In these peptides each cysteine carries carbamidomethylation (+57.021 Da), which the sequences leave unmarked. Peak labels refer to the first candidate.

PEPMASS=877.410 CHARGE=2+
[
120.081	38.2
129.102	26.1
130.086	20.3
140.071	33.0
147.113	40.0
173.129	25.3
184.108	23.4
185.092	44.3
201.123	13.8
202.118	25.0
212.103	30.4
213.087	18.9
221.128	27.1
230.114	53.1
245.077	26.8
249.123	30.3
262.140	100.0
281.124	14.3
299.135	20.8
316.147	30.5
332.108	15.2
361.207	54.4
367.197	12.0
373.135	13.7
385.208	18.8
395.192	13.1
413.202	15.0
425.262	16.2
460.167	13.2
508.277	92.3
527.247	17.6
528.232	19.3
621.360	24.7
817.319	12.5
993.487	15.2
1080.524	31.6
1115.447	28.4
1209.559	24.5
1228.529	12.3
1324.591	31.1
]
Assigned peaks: 262.140: y2 | 508.277: y4 | 361.207: y3 | 230.114: b2 | 147.113: y1 | 120.081: immonium F | 1080.524: y9 | 1324.591: y11 | 316.147: internal SLD | 212.103: b2-H2O | 1115.447: b10-H2O | 245.077: internal DE | 129.102: y1-H2O | 173.129: internal SL-CO | 202.118: a2 | 621.360: y5 | 1209.559: y10 | 299.135: b3-H2O | 130.086: y1-NH3 | 528.232: b5-NH3 | 213.087: b2-NH3 | 527.247: b5-H2O | 993.487: y8 | 332.108: internal DES | 413.202: b4-NH3 | 201.123: internal SL | 373.135: internal DEQ | 460.167: internal SDEQ | 1228.529: b11-H2O
Assignment: QTSLDESDEQIFVDK (confidence 99%)
Modifications: none
Chemical formula: C74H116N18O31
Calculated monoisotopic mass: 1752.8054 Da
Backbone bonds with an ion: 10 of 14

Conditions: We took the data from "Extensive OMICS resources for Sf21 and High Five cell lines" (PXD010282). Organisms in this study: Spodoptera frugiperda and Trichoplusia ni. Sample conditions: strain: Sf21; material: cells; extract: tryptic peptides, high pH reversed-phase prefractionated; method: MaxQuant Andromeda peak list, HCD FTMS. Proteins were cut into peptides with trypsin. These are deconvoluted peaks, so an ion of higher charge, the precursor included, can appear at its 1+ m/z.